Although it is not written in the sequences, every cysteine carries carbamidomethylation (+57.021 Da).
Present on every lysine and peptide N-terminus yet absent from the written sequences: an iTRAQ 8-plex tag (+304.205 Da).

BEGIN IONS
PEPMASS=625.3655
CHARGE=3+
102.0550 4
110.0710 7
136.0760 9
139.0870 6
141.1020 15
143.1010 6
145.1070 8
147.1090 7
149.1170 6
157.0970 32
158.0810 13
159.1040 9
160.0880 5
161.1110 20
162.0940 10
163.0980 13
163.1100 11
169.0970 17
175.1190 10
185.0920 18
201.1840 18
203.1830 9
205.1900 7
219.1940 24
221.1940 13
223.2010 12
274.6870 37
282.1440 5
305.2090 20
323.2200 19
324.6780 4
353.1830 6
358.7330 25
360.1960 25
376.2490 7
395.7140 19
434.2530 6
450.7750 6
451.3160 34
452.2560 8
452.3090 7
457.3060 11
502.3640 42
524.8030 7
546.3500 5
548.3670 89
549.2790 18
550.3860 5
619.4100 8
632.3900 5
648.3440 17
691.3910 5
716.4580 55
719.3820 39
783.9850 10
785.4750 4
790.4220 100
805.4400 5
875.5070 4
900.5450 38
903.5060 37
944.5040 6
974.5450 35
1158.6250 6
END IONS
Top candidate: EDVAALAP[Oxidation]APAPK
Reliability: medium, 70%
Next best: nothing close
Measured neutral mass: 1873.075 Da
Fragment matches: 102.0550 = imm E; 141.1020 = int. AP-CO; 157.0970 = int. AP[Oxidation]-CO; 169.0970 = int. AP; 185.0920 = int. AP[Oxidation]; 274.6870 = y(2)^2; 282.1440 = int. P[Oxidation]AP; 305.2090 = intact tag; 353.1830 = int. AP[Oxidation]AP; 358.7330 = y(4)^2; 434.2530 = b(1); 450.7750 = y(6)^2; 451.3160 = y(1); 548.3670 = y(2); 549.2790 = b(2); 619.4100 = y(3); 648.3440 = b(3); 691.3910 = a(4); 716.4580 = y(4); 719.3820 = b(4); 790.4220 = b(5); 875.5070 = a(6); 900.5450 = y(6); 903.5060 = b(6); 974.5450 = b(7); 1158.6250 = b(9)

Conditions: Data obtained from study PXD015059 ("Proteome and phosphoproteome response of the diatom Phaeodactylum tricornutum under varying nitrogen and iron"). Source species: Phaeodactylum tricornutum. Sample conditions: material: cells. Peptides were generated by digestion with trypsin. Note that the instrument was LTQ Orbitrap Velos.